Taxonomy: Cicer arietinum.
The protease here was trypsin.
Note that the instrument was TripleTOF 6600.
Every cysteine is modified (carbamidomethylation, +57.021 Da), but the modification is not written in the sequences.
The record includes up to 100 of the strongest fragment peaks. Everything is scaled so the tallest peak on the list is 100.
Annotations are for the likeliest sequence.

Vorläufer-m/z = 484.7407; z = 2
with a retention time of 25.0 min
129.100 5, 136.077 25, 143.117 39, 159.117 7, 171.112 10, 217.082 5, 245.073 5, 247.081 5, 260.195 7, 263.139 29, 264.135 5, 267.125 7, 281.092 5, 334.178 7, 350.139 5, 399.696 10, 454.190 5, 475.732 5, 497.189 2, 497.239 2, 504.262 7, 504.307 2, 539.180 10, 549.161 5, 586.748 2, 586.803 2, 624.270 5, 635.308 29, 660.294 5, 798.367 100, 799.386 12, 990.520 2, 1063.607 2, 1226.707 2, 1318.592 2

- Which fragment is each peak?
  260.195 (y2+); 504.262 (y4+); 635.308 (y5+); 798.367 (y6+); 399.696 (y6++); 171.112 (b2+); 334.178 (b3+); 143.117 (a2+); 475.732 (precursor-H2O++); 539.180 (YMDE internal); 136.077 (Imm-Y)

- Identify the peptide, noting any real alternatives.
  GIYMDEIK, 0.95

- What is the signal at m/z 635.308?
  That's y5+ at m/z 635.308, in other words the last 5 residues (MDEIK), charge 1+.